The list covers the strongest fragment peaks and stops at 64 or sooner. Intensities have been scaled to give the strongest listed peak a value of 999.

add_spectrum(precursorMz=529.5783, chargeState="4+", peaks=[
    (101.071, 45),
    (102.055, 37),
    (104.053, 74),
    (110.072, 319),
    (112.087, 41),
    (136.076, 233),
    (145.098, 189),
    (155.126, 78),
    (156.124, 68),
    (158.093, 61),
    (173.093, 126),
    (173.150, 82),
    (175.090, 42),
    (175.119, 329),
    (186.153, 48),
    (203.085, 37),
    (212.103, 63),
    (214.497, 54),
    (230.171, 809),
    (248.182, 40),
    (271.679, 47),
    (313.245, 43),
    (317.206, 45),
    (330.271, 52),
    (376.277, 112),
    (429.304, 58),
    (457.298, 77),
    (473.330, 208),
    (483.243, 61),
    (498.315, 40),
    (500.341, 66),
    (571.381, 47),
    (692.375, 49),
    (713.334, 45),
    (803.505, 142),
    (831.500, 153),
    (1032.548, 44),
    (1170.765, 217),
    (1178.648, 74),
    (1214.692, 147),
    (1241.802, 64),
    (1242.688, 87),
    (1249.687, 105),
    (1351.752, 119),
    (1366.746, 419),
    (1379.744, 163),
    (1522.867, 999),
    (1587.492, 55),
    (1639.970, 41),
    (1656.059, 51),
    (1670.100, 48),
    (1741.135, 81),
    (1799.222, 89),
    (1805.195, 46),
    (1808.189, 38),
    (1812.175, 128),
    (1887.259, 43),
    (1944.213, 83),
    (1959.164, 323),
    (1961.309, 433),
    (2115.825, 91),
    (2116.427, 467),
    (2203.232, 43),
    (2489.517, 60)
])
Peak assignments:
mz,ion
376.277,y1
473.330,y2
1170.765,y7
1241.802,y8
1670.100,y10
1741.135,y11
1812.175,y12
173.093,b2
145.098,a2
104.053,imm(M)
230.171,cleaved tag
Peptide call: TAMAAAK[TMT6plex]APTK[TMT6plex]AAPK[TMT6plex] (0.85)
Modifications: a TMT 6/10/11-plex tag on K7, a TMT 6/10/11-plex tag on K11 and a TMT 6/10/11-plex tag on K15
Precursor error: -0.6 ppm
Share of listed intensity explained: 24%
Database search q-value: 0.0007
Order not fixed by the main ion series: T1-A2, A6-K7, P9-A13

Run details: The biological material was derived from Homo sapiens. Sample details: strain: iPSC line with NKX2-1 GFP and SFTPC tdTomato reporters; material: iPSC-derived alveolar epithelial type 2 cells; genotype: doxycycline-inducible KRAS G12D in AAVS1; extract: whole proteome; tmt mix: doxycycline vs vehicle. Digested with trypsin. Acquired on Q Exactive HF-X. Where isotope peaks gave a fragment's charge, it was converted to its singly charged m/z.